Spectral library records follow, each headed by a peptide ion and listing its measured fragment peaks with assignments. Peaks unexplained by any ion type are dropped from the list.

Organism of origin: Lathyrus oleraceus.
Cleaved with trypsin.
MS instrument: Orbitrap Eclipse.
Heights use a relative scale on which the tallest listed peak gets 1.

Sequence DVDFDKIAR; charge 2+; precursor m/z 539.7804
84.081 [0.23] [K-NH3 immonium]
86.096 [0.30] [L/I immonium]
88.039 [0.04] [a1]
120.081 [0.37] [F immonium]
175.119 [0.19] [y1]
187.108 [1.00] [a2]
215.103 [0.15] [b2]
246.156 [0.07] [y2]
301.685 [0.04] [y5 2+]
330.131 [0.16] [b3]
359.241 [0.10] [y3]
375.220 [0.15] [y6 2+]
432.733 [0.32] [y7 2+]
482.267 [0.12] [y8 2+]
487.336 [0.26] [y4]
530.775 [0.05] [precursor-H2O 2+]
531.267 [0.03] [precursor-NH3 2+]
602.362 [0.32] [y5]
749.430 [0.28] [y6]
846.444 [0.03] [y7-H2O]
847.432 [0.04] [y7-NH3]
864.458 [0.64] [y7]
Chance of being right: 0.99

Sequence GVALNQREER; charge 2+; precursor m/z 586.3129
86.096 [0.06] [L/I immonium]
129.102 [0.88] [a2]
157.097 [0.22] [b2]
175.119 [0.78] [y1]
228.135 [0.45] [b3]
304.162 [1.00] [y2]
341.220 [0.06] [b4]
407.695 [0.08] [y6-NH3 2+]
416.208 [0.05] [y6 2+]
433.205 [0.13] [y3]
464.233 [0.12] [y7-NH3 2+]
472.748 [0.08] [y7 2+]
499.754 [0.13] [y8-NH3 2+]
508.269 [0.23] [y8 2+]
557.799 [0.06] [y9 2+]
565.303 [0.08] [b6-H2O]
572.280 [0.11] [y4-NH3]
577.800 [0.56] [precursor-NH3 2+]
700.337 [0.17] [y5-NH3]
739.418 [0.13] [b7]
814.380 [0.66] [y6-NH3]
831.407 [0.07] [y6]
840.466 [0.32] [a8]
868.462 [0.69] [b8]
927.462 [0.31] [y7-NH3]
969.511 [0.19] [a9]
997.503 [0.42] [b9]
Chance of being right: 0.99

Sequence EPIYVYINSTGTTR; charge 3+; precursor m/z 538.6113
136.076 [0.89] [Y immonium]
175.119 [0.19] [y1]
209.092 [0.18] [b2-H2O]
235.145 [0.37] [int(YV-CO)]
249.160 [0.49] [int(IY-CO)]
259.140 [0.13] [y2-NH3]
263.139 [0.21] [int(YV)]
277.155 [0.18] [int(IY)]
374.208 [0.15] [int(PIY)]
376.224 [0.07] [int(IYV)]
377.215 [0.11] [y3]
416.224 [0.10] [y4-H2O]
426.203 [0.12] [int(YVY)]
434.237 [1.00] [y4]
473.276 [0.11] [int(PIYV)]
485.241 [0.42] [b4-H2O]
503.251 [0.12] [b4]
535.285 [0.57] [y5]
574.323 [0.08] [a5]
584.309 [0.35] [b5-H2O]
602.320 [0.34] [b5]
622.316 [0.69] [y6]
636.339 [0.09] [int(PIYVY)]
718.349 [0.28] [y7-H2O]
719.336 [0.31] [y7-NH3]
736.359 [0.81] [y7]
765.383 [0.36] [b6]
831.432 [0.11] [y8-H2O]
832.419 [0.15] [y8-NH3]
849.439 [0.16] [y8]
878.466 [0.08] [b7]
994.495 [0.08] [y9-H2O]
1012.507 [0.08] [y9]
Chance of being right: 0.99

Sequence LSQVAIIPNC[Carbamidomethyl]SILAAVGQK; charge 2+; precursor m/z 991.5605
129.102 [0.08] [y1-H2O]
183.149 [0.05] [int(IP-CO)]
211.144 [0.05] [int(IP)]
212.103 [0.04] [int(PN)]
216.098 [0.05] [int(SQ)]
284.197 [0.05] [int(VAI)]
311.171 [0.08] [b3-H2O]
315.166 [0.06] [y3-NH3]
329.182 [0.07] [b3]
332.194 [0.05] [y3]
372.133 [0.05] [int(PNC[Carbamidomethyl])]
386.204 [0.08] [int(SQVA)]
428.251 [0.07] [b4]
431.262 [0.06] [y4]
471.293 [0.05] [a5]
481.278 [0.11] [b5-H2O]
482.260 [0.06] [b5-NH3]
499.288 [0.21] [b5]
502.299 [0.07] [y5]
572.255 [0.04] [int(PNC[Carbamidomethyl]SI)]
573.335 [0.09] [y6]
584.375 [0.04] [a6]
594.359 [0.07] [b6-H2O]
612.372 [0.19] [b6]
629.336 [0.04] [y12 2+]
685.332 [0.07] [int(PNC[Carbamidomethyl]SIL)]
686.418 [0.09] [y7]
725.453 [0.04] [b7]
1046.566 [0.04] [y10]
1160.606 [0.03] [y11]
1257.664 [1.00] [y12]
1370.749 [0.29] [y13]
1483.830 [0.10] [y14]
1554.860 [0.08] [y15]
Chance of being right: 0.99

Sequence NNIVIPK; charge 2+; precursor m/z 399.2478
72.080 [0.09] [V immonium]
84.080 [0.30] [K-NH3 immonium]
86.096 [0.34] [L/I immonium]
87.055 [0.13] [a1]
129.102 [0.25] [y1-H2O]
130.086 [0.10] [y1-NH3]
147.112 [0.18] [y1]
183.149 [0.04] [int(IP-CO)]
185.165 [0.06] [int(IV-CO)]
200.139 [0.05] [int(NI-CO)]
201.098 [0.02] [a2]
211.144 [0.04] [int(IP)]
212.067 [0.12] [b2-NH3]
213.160 [0.05] [int(IV)]
226.155 [0.13] [y2-H2O]
228.134 [0.03] [int(NI)]
229.093 [0.17] [b2]
244.166 [1.00] [y2]
325.151 [0.04] [b3-NH3]
327.204 [0.05] [int(NIV)]
342.178 [0.08] [b3]
357.251 [0.22] [y3]
424.222 [0.02] [b4-NH3]
456.320 [0.12] [y4]
569.404 [0.03] [y5]
Chance of being right: 0.99

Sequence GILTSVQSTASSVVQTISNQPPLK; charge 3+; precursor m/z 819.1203
129.102 [0.14] [y1-H2O]
143.118 [0.20] [a2]
147.113 [0.12] [y1]
171.113 [0.05] [b2]
183.150 [0.09] [int(PL-CO)]
187.144 [0.09] [int(LT-CO)]
201.124 [0.05] [int(IS)]
211.144 [0.07] [int(PL)]
215.139 [0.09] [int(LT)]
228.134 [0.12] [int(VQ)]
284.198 [0.07] [b3]
308.197 [0.07] [int(PPL)]
357.251 [0.11] [y3]
385.246 [0.07] [b4]
440.255 [0.07] [y8-NH3 2+]
454.304 [1.00] [y4]
553.338 [0.09] [b6-H2O]
554.310 [0.06] [y10-H2O 2+]
565.337 [0.07] [y5-NH3]
582.363 [0.07] [y5]
696.405 [0.12] [y6]
783.437 [0.79] [y7]
896.522 [0.33] [y8]
940.507 [0.06] [b10-H2O]
980.537 [0.05] [y9-NH3]
997.568 [0.48] [y9]
1107.618 [0.06] [y10-H2O]
1108.605 [0.16] [y10-NH3]
1114.582 [0.06] [b12-H2O]
1125.632 [0.28] [y10]
1224.702 [0.18] [y11]
Chance of being right: 0.99